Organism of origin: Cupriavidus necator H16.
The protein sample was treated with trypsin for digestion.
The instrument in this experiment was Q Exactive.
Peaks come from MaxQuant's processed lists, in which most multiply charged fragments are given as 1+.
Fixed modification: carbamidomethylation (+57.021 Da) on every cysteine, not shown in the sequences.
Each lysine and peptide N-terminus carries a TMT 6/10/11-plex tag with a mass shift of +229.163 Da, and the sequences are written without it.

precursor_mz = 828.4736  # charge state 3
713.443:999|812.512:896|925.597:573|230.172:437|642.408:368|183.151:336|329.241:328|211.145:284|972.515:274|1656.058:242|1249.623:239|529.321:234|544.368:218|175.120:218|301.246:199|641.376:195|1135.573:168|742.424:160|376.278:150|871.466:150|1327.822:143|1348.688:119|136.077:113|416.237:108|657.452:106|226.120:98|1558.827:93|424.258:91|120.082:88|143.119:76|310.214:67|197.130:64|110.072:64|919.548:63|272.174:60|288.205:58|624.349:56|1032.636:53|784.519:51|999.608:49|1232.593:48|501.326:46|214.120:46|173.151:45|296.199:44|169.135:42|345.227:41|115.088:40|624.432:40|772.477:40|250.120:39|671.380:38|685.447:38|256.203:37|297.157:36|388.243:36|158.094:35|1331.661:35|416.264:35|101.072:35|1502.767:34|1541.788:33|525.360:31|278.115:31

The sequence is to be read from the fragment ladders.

At charge 3+, a precursor m/z of 828.4736 gives a neutral mass of 2482.399 Da.

y series read C-terminus first; origin at water plus a proton (19.018):
y1 175.120: +156.102 = R
y2 288.205: +113.085 = L/I
y3 345.227: +57.022 = G
y4 416.264: +71.037 = A
y6 641.376: +225.112 = a gap that fits P + Q (order open)
y7 742.424: +101.048 = T
y8 871.466: +129.042 = E
y9 972.515: +101.049 = T
y10 1135.573: +163.058 = Y
y11 1249.623: +114.050 = N
y12 1348.688: +99.065 = V
y14 1558.827: +210.139 = a gap that fits L/I + P (order open)
From the last y ion up to MH+: 924.58 = a gap (residues unknown)

b series (read from the N-terminus; start 1.007, a proton):
b 416.237: +415.230 = a gap that fits W, or A + D, or E + G, after taking off the terminal +229.16 (order open)
b 529.321: +113.084 = L/I
b 642.408: +113.087 = L/I
b 713.443: +71.035 = A
b 812.512: +99.069 = V
b 925.597: +113.085 = L/I

The steps fix [gap 415.230]LLAVL[gap 210.139]VNYTET[gap 225.112]AGLR, where a mass stands for residues that they leave open. Leu and Ile weigh the same, so both are written L.

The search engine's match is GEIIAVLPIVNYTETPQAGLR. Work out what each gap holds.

- [TMT6plex]-GE: calculated 415.227, observed 415.230
- PI: calculated 210.137, observed 210.139
- PQ: calculated 225.111, observed 225.112
The whole peptide comes to 2482.400 Da, against 2482.399 measured.

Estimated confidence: 0.99
Peak identities: 101.07: imm(Q) | 136.08: imm(Y) | 158.09: y(1)-NH3 | 175.12: y(1) | 183.15: LP-CO internal | 211.15: LP internal | 214.12: VN internal | 226.12: PQ internal | 230.17: intact tag | 250.12: NY-CO internal | 278.12: NY internal | 288.21: y(2) | 297.16: PQA internal | 310.21: VLP internal | 345.23: y(3) | 388.24: a(2) | 416.24: b(2) | 416.26: y(4) | 424.26: PIVN internal | 501.33: a(3) | 529.32: b(3) | 624.35: y(6)-NH3 | 641.38: y(6) | 642.41: b(4) | 685.45: a(5) | 713.44: b(5) | 742.42: y(7) | 784.52: a(6) | 812.51: b(6) | 871.47: y(8) | 925.60: b(7) | 972.52: y(9) | 1135.57: y(10) | 1232.59: y(11)-NH3 | 1249.62: y(11) | 1331.66: y(12)-NH3 | 1348.69: y(12) | 1558.83: y(14)